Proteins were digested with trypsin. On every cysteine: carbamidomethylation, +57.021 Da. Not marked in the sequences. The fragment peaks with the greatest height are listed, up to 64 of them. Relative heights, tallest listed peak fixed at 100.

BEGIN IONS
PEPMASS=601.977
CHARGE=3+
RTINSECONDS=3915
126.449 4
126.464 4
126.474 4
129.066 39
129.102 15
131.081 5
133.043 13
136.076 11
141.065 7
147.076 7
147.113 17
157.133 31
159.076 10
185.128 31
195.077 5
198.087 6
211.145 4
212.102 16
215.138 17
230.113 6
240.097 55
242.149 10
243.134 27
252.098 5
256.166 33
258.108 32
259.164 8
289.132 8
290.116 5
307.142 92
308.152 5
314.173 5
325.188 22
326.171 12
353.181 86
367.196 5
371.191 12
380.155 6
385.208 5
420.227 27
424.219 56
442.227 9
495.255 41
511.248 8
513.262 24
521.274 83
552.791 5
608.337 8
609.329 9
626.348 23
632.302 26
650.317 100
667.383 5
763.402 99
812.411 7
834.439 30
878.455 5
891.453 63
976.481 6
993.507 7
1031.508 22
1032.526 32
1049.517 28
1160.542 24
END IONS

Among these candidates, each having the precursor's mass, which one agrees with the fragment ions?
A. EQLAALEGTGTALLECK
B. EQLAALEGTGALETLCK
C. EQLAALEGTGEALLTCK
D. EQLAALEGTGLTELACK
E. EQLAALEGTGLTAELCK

B = EQLAALEGTGALETLCK. Looking at matched b and y ions, we get 12 for A, 15 for B, 12 for C, 11 for D and 12 for E.

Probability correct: 99%
Ions assigned:
internal GA	129.066
y1-H2O	129.102
internal GT-CO	131.081
imm. C(cam)	133.043
internal GT-H2O	141.065
y1	147.113
internal LA-CO	157.133
internal GT	159.076
internal LA	185.128
internal TL	215.138
a2	230.113
b2-H2O	240.097
internal QL	242.149
internal LE	243.134
internal LAA	256.166
b2	258.108
y2-H2O	289.132
y2-NH3	290.116
y2	307.142
b3-H2O	353.181
b3	371.191
internal AALE	385.208
y3	420.227
b4-H2O	424.219
b4	442.227
b5-H2O	495.255
b5	513.262
y4	521.274
b6-H2O	608.337
b6-NH3	609.329
b6	626.348
y5-H2O	632.302
y5	650.317
y6	763.402
b8	812.411
y7	834.439
y8	891.453
y10-H2O	1031.508
y10	1049.517
y11-H2O	1160.542